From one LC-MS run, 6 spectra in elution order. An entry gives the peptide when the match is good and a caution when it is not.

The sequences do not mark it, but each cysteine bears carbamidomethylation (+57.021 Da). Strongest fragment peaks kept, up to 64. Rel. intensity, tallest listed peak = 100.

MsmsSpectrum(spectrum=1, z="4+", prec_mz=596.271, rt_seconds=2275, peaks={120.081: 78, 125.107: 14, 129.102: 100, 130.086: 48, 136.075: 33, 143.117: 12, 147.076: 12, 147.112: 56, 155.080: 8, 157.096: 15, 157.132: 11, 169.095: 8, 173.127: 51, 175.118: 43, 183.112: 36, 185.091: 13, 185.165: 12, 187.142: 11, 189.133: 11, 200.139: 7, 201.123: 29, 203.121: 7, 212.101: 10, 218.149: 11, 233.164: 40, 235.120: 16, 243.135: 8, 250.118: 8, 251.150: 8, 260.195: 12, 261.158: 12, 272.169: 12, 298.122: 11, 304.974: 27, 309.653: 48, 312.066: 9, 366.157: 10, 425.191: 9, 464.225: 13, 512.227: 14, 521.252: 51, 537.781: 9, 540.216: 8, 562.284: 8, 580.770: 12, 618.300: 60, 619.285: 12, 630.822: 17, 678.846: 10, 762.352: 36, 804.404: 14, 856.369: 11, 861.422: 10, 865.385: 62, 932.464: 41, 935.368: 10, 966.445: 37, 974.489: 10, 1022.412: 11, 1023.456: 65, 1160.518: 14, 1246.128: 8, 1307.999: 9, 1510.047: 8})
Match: ISSPMHPSAEGQHGGFGSPGGMSR(me) [very low, 30%]
Assignments: 120.081: immonium F; 1023.456: y_11; 865.385: y_18++; 618.300: y_6; 521.252: y_5; 173.127: a_2; 309.653: y_6++; 966.445: y_10; 762.352: y_8; 183.112: b_2-H2O; 201.123: b_2; 235.120: int(HP); 157.096: int(SP-CO); 1160.518: y_12; 512.227: y_11++; 464.225: y_4; 185.091: int(SP); 580.770: y_12++; 189.133: y_1; 856.369: y_18-H2O++; 366.157: int(PMH); 212.101: int(PGG); 155.080: int(PG)

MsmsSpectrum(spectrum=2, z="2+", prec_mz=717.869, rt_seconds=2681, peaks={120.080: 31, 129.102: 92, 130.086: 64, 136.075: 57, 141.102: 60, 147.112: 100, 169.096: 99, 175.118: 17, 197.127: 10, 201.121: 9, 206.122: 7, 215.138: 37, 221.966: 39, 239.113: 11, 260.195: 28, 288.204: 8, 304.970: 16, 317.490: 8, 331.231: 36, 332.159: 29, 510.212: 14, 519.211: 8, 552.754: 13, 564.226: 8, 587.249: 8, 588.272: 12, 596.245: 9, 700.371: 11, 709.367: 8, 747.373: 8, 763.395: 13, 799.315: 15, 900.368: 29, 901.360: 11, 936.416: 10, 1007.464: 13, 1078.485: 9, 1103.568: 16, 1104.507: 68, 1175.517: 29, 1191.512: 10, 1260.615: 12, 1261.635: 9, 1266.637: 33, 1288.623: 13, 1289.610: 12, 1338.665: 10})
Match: PAYFQRPEN(deam)ALK [very high, 99%]
Calculated monoisotopic mass: 1433.7303 Da
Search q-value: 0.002
Assignments: 147.112: y_1; 169.096: b_2; 129.102: y_1-H2O; 1104.507: b_9; 130.086: y_1-NH3; 141.102: a_2; 136.075: immonium Y; 331.231: y_3; 1266.637: y_10; 120.080: immonium F; 332.159: b_3; 260.195: y_2; 1103.568: y_9; 552.754: b_9++; 1288.623: b_11; 588.272: b_10++

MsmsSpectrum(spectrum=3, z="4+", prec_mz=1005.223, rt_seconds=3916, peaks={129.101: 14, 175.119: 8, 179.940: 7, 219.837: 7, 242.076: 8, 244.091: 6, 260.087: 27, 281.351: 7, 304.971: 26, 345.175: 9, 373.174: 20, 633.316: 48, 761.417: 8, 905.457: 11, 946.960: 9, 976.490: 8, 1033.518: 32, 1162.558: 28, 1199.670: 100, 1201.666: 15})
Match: DSGLLGYQHGPIHMTN(deam)LGTGFSSQNEIEGAGSKPASSSGK [very low, 20%]; or DSGLLGYQHGPIHMTNLGTGFSSQN(deam)EIEGAGSKPASSSGK [very low, 20%]; or DSGLLGYQ(deam)HGPIHMTNLGTGFSSQNEIEGAGSKPASSSGK [very low, 5%]; or DSGLLGYQHGPIHMTNLGTGFSSQ(deam)NEIEGAGSKPASSSGK [very low, 5%]
Assignments under the best match: 633.316: y_7; 1033.518: y_12; 1162.558: y_13; 260.087: b_3; 373.174: b_4; 129.101: y_1-H2O; 905.457: y_10; 946.960: b_18++; 345.175: y_12+++; 761.417: y_8; 976.490: y_11; 242.076: b_3-H2O; 244.091: int(NE)

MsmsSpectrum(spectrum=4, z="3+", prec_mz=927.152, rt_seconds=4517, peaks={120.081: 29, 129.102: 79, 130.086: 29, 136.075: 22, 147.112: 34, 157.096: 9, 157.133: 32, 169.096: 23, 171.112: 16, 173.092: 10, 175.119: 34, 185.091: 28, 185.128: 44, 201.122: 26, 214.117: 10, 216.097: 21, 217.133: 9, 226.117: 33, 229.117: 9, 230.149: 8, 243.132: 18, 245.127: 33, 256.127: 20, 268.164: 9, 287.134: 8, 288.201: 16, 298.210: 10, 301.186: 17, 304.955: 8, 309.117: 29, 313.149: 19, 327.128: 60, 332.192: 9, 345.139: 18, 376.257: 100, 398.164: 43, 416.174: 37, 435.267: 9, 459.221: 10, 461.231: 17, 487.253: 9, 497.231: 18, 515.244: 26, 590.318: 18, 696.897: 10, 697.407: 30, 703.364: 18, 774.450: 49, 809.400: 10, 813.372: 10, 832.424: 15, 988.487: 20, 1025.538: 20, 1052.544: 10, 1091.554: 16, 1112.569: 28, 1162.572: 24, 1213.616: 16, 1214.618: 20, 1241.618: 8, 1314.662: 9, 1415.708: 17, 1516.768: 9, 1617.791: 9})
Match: ALIEFTKPFVEEVISDKENKENAK at M+1 [high, 90%]
Calculated monoisotopic mass: 2777.4487 Da
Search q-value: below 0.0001
Assignments: 129.102: y_1-H2O; 185.128: b_2; 147.112: y_1; 157.133: a_2; 130.086: y_1-NH3; 120.081: immonium F; 201.122: y_2-NH3; 1162.572: y_10; 988.487: y_17++; 703.364: y_6; 461.231: y_4; 832.424: y_7; 1052.544: y_18++; 298.210: b_3; 332.192: y_3

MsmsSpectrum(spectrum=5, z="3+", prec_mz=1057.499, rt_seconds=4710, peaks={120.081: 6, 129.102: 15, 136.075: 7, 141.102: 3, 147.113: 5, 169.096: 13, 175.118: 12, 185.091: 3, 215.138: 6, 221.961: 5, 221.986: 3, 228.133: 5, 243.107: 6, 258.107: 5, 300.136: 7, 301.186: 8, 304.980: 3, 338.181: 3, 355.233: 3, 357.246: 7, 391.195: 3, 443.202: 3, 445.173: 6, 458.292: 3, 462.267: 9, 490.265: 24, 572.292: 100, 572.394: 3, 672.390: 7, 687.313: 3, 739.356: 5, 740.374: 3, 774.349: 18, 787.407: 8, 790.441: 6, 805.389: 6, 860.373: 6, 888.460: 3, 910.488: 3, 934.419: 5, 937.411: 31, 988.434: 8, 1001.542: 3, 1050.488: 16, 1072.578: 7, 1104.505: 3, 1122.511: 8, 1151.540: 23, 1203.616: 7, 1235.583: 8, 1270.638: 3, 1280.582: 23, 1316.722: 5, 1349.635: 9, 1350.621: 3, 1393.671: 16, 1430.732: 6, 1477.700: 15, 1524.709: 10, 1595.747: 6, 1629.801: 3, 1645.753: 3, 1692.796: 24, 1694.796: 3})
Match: KFDVPSMESTLNQPAMLETLYSDPHYR at M+1 [very high, 99%]
Calculated monoisotopic mass: 3168.4896 Da
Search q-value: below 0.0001
Assignments: 572.292: y_4; 937.411: y_7; 1692.796: y_14; 490.265: b_4; 1151.540: y_9; 1280.582: y_10; 774.349: y_6; 1050.488: y_8; 1393.671: y_11; 1477.700: b_13; 169.096: int(PA); 175.118: y_1; 1524.709: y_12; 1349.635: b_12; 462.267: a_4; 1122.511: b_10; 1235.583: b_11; 300.136: int(PAM); 136.075: immonium Y; 120.081: immonium F; 215.138: int(TL); 805.389: b_7; 1595.747: y_13; 445.173: int(PSME); 243.107: int(NQ); 228.133: int(LN); 739.356: b_13++; 934.419: b_8; 687.313: y_5; 338.181: y_2; 141.102: int(PA-CO); 1104.505: b_10-H2O; 185.091: int(PS); 391.195: b_3

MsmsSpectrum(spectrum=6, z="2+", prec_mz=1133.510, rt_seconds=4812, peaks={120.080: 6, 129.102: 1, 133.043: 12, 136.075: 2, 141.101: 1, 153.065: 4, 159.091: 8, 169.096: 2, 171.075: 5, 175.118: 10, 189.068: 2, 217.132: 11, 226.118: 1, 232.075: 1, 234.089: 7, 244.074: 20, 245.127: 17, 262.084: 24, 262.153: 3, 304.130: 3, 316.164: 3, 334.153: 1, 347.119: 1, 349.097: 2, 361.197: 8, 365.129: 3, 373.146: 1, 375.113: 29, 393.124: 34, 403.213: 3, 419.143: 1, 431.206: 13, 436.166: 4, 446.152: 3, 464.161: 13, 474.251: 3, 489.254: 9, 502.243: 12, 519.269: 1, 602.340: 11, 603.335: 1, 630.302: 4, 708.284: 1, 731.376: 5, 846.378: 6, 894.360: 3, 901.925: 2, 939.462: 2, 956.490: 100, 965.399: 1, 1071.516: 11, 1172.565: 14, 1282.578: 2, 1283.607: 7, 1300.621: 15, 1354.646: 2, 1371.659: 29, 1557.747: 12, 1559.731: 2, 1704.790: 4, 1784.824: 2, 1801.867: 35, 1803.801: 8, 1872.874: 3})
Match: CTMAPFWAQTDPQELQWR at M+1 [very high, 99%]
Calculated monoisotopic mass: 2264.0143 Da
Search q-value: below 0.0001
Assignments: 956.490: y_7; 1801.867: y_14; 393.124: b_3; 1371.659: y_11; 375.113: b_3-H2O; 262.084: b_2; 244.074: b_2-H2O; 245.127: int(PF); 1300.621: y_10; 1172.565: y_9; 464.161: b_4; 431.206: int(PFW); 1557.747: y_12; 502.243: int(APFW); 133.043: a_1; 602.340: y_4; 1071.516: y_8; 217.132: int(PF-CO); 175.118: y_1; 489.254: y_3; 361.197: y_2; 159.091: immonium W; 234.089: a_2; 1283.607: y_10-NH3; 120.080: immonium F; 731.376: y_5; 630.302: int(PFWAQ); 436.166: a_4; 894.360: b_7; 316.164: int(APF); 365.129: a_3; 446.152: b_4-H2O; 304.130: int(TMA); 1784.824: y_14-NH3; 169.096: int(AP); 939.462: y_7-NH3; 965.399: b_8; 708.284: b_6; 334.153: int(FW); 226.118: int(PQ); 141.101: int(AP-CO)

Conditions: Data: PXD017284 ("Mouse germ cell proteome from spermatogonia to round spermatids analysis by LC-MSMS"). Biological source: Mus musculus. Conditions of this sample: material: male germ cells; fraction: fraction 3. Protein cleavage by trypsin. Instrument and fragmentation method: Q Exactive HF, HCD.